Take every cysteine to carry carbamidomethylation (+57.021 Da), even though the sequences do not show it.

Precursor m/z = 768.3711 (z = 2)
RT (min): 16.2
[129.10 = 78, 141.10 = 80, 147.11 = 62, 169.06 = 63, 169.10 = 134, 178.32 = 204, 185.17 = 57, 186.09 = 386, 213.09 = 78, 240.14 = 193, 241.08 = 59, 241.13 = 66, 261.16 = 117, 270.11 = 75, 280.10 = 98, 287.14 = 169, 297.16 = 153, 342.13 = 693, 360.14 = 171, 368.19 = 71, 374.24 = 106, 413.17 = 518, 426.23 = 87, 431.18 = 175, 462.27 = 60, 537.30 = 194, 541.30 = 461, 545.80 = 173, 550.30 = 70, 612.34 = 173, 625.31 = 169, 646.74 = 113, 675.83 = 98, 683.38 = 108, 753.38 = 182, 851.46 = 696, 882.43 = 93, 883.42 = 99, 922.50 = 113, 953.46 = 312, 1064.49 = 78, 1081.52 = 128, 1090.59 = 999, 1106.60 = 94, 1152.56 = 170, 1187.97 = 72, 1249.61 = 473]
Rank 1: GQTPAQAETN[+0.9840]YLNK - very high
Chemical formula: C65H102N18O25; Calculated monoisotopic mass: 1534.7264 Da; Explained intensity: 36%; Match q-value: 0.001; Protein match: Band 4.1-like protein 5 (EPB41L5, Q9HCM4); Position in protein: 210-223; Species: Homo sapiens
Peak assignments:
129.10	y1-H2O
147.11	y1
169.06	b2-NH3
186.09	b2
261.16	y2
270.11	b3-NH3
287.14	b3
297.16	int(PAQ)
368.19	int(PAQA)
374.24	y3
537.30	y4
625.31	y11++
675.83	y12++
753.38	y6
882.43	y7
883.42	y7 M+1
953.46	y8
1064.49	y9-NH3
1081.52	y9
1152.56	y10
1249.61	y11

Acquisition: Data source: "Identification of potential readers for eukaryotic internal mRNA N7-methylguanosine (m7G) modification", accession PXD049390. Taxonomy: Homo sapiens. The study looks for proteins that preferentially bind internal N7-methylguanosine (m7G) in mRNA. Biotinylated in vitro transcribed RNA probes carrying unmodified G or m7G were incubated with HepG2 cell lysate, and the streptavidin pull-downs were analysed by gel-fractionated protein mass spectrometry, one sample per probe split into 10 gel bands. Experimental condition: strain: HepG2; material: cell lysate; extract: biotinylated RNA probe streptavidin pull-down; fraction: gel band 05. The protein sample was treated with trypsin for digestion. Spectra were acquired on Orbitrap Fusion Lumos.